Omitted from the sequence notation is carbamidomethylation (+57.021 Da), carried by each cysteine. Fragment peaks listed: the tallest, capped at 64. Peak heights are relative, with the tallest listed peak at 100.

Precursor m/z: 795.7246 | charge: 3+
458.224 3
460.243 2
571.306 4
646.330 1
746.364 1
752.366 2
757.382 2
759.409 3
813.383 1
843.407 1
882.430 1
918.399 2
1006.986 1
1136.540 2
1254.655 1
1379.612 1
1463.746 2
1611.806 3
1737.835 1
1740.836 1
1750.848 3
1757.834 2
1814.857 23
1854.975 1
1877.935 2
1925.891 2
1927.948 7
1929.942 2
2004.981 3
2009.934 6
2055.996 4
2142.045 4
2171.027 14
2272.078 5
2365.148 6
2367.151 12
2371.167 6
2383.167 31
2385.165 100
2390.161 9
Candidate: ITDQIGM[Oxidation]FCFTGLKPEQVER 0.90
Chemical formula: C104H165N27O33S2; Precursor error: +0.6 ppm; Intensity explained: 60%; Bonds covered: 7 of 19; Protein match: Aspartate aminotransferase, mitochondrial (Got2, P05202); Residues: 374-393; Species: Mus musculus; Order not fixed by the main ion series: M7-K14, P15-R20
Assignments: 458.224 (b4); 571.306 (b5); 757.382 (y6); 1136.540 (y19 2+); 1750.848 (y15-CH4SO); 1757.834 (y14); 1814.857 (y15); 1927.948 (y16); 2055.996 (y17); 2171.027 (y18); 2272.078 (y19); 2385.165 (precursor)

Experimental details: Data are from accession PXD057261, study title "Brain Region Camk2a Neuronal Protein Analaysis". Organism: Mus musculus. Sample details: extract: BONCAT-labelled protein enrichment (DBCO beads). The peptides result from digestion with trypsin. These spectra were measured on timsTOF Pro.